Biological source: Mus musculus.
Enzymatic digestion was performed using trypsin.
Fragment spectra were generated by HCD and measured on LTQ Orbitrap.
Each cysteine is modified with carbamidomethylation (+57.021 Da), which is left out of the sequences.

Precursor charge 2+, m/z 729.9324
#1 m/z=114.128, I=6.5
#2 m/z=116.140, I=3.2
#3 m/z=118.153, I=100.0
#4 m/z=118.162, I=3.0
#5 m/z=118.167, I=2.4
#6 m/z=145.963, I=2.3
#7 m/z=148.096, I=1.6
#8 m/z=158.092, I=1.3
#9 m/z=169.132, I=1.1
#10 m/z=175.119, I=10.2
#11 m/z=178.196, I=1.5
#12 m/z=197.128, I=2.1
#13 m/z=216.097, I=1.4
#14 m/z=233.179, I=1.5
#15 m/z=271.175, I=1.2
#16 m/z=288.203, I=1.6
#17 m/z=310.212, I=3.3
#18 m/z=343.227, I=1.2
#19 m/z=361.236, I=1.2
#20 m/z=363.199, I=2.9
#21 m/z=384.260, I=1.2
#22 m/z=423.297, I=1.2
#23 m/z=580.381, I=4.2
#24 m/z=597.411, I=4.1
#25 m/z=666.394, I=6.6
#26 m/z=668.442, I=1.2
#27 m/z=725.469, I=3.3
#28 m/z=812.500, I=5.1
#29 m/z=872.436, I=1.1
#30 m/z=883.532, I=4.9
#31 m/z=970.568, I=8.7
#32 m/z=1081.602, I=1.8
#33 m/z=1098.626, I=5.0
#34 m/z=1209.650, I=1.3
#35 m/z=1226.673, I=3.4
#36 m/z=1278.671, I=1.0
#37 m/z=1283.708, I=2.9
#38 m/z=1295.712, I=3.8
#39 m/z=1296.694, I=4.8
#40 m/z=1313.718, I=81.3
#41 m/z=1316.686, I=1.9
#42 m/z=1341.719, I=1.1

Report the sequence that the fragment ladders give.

With m/z 729.9324 and charge 2+, the precursor has a neutral mass of 1457.850 Da.

In the y series, reading runs from the C-terminus and begins at water plus a proton (19.018):
y1 175.119: +156.101 = R
y2 288.203: +113.084 = L/I
y? 597.411: +309.208 = a gap, left open
y? 668.442: +71.031 = A
y? 725.469: +57.027 = G
y? 812.500: +87.031 = S
y? 883.532: +71.032 = A
y? 970.568: +87.036 = S
y? 1098.626: +128.058 = Q
y? 1226.673: +128.047 = Q
y? 1313.718: +87.045 = S
Last y -> MH+ (whole peptide): 145.14 = L/I with the terminal +32.06

b ions read from the N-terminal end; the starting point is a proton (1.007):
b? 233.179: +232.172 = a gap, left open
b? 361.236: +128.057 = Q

So far the sequence reads [Dimethyl:2H(4)]-LSQQSASGA<309.208>LR, with masses in place of the unread parts. Each L may be isoleucine.

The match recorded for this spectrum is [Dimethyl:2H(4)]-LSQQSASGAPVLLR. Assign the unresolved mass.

309.208: PVL, 309.205 by calculation
The whole peptide comes to 1457.850 Da, against 1457.850 measured.

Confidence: 90%
Marked peaks: 118.153 a1 | 1313.718 y13 | 175.119 y1 | 970.568 y10 | 812.500 y8 | 1098.626 y11 | 883.532 y9 | 1296.694 y13-NH3 | 580.381 y5-NH3 | 597.411 y5 | 1295.712 y13-H2O | 1226.673 y12 | 725.469 y7 | 310.212 int PVL | 197.128 int PV | 1081.602 y11-NH3 | 288.203 y2 | 233.179 b2 | 216.097 int SQ | 1209.650 y12-NH3 | 158.092 y1-NH3 | 361.236 b3 | 423.297 int PVLL | 668.442 y6 | 343.227 b3-H2O | 384.260 y3-NH3 | 271.175 y2-NH3 | 169.132 int PV-CO